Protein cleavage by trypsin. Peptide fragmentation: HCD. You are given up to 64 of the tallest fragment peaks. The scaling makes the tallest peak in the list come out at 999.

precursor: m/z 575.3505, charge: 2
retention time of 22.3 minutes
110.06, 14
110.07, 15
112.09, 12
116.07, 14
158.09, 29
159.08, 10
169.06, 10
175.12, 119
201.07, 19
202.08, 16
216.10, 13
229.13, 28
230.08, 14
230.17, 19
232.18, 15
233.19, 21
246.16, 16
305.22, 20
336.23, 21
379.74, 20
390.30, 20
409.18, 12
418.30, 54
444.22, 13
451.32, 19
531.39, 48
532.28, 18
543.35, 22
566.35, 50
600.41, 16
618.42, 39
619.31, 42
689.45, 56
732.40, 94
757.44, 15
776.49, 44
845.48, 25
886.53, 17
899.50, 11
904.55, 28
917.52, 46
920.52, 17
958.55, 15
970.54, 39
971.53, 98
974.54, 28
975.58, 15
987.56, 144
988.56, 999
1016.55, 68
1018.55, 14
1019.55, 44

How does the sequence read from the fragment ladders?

A precursor at m/z 575.3505 with charge 2+ means a neutral mass of 1148.686 Da.

y series read C-terminus first; origin at water plus a proton (19.018):
y1 175.12: +156.10 = R
y2 246.16: +71.04 = A
y? 532.28: +286.12 = a stretch that the mass alone does not identify
y? 619.31: +87.03 = S
y? 732.40: +113.09 = L/I
Going from the last y ion to the whole peptide (MH+): 417.29 = L/I with the terminal +304.21

b-ion ladder, read starting at the N-terminus, from a single proton (1.007):
b1 418.30: +417.29 = L/I with the terminal +304.21
b2 531.39: +113.09 = L/I
b3 618.42: +87.03 = S
b4 689.45: +71.03 = A
b5 776.49: +87.04 = S
b6 904.55: +128.06 = Q
b7 975.58: +71.03 = A
How far from the last b ion to MH+ minus water? 156.10 = R

For the matched peptide, (tmtpro)-LLSASQAR, the calculated mass is 1148.684 Da. Note that the steps do not separate L from I.

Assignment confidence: 99%
Ion assignments: 112.09 -> immonium R-NH3, 158.09 -> y1-NH3, 175.12 -> y1, 229.13 -> y2-NH3, 246.16 -> y2, 390.30 -> a1, 418.30 -> b1, 444.22 -> y4-NH3, 531.39 -> b2, 532.28 -> y5, 566.35 -> precursor-H2O++, 600.41 -> b3-H2O, 618.42 -> b3, 619.31 -> y6, 689.45 -> b4, 732.40 -> y7, 776.49 -> b5, 886.53 -> b6-H2O, 904.55 -> b6, 958.55 -> b7-NH3, 975.58 -> b7